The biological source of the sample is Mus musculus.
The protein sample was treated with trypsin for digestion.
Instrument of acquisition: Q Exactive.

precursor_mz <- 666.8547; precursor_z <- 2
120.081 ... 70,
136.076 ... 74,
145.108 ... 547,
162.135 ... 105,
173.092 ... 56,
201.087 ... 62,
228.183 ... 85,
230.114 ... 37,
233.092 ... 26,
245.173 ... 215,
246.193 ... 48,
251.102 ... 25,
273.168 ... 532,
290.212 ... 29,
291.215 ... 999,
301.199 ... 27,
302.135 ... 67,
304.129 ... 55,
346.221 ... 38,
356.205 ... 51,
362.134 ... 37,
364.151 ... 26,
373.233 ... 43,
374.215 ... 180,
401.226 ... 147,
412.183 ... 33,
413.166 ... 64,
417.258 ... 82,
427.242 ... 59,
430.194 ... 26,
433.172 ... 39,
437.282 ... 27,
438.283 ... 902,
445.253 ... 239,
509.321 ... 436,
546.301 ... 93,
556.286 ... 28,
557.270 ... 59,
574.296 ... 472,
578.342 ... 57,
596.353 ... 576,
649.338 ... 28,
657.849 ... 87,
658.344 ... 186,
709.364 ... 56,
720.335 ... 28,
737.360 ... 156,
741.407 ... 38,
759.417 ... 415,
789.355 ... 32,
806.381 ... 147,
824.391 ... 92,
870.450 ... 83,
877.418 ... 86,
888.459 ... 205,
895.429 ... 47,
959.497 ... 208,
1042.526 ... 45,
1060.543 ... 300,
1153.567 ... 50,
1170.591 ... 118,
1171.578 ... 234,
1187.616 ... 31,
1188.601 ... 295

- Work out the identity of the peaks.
  y1 +K[iTRAQ4plex] at 291.215 | y2 +F at 438.283 | y3 +A at 509.321 | y4 +S at 596.353 | y5 +Y at 759.417 | y6 +E at 888.459 | y7 +A at 959.497 | y8 +T at 1060.543 | b1 +[iTRAQ4plex]-Q at 273.168 | b2 +T at 374.215 | b3 +A at 445.253 | b4 +E at 574.296 | b5 +Y at 737.360 | b6 +S at 824.391 | b7 +A at 895.429 | y4-H2O at 578.342 | y5-H2O at 741.407 | y6-H2O at 870.450 | y8-H2O at 1042.526 | b2-H2O at 356.205 | b3-H2O at 427.242 | b4-H2O at 556.286 | b4-NH3 at 557.270 | b5-NH3 at 720.335 | b6-H2O at 806.381 | b7-H2O at 877.418 | a1 at 245.173 | a2 at 346.221 | a3 at 417.258 | a4 at 546.301 | a5 at 709.364 | precursor-H2O++ at 657.849 | precursor-NH3++ at 658.344 | int TA at 173.092 | int AE at 201.087 | int YS-H2O at 233.092 | int YS at 251.102 | int TAE at 302.135 | int AEY at 364.151 | imm. F at 120.081 | imm. Y at 136.076 | cleaved tag at 145.108

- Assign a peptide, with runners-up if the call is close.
  [iTRAQ4plex]-QTAEYSAFK[iTRAQ4plex]
Conf.: 0.99

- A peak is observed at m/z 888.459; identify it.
  Assignment for m/z 888.459: y6, i.e. the last 6 residues (EYSAFK), charge 1+.

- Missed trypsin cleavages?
  No missed cleavages.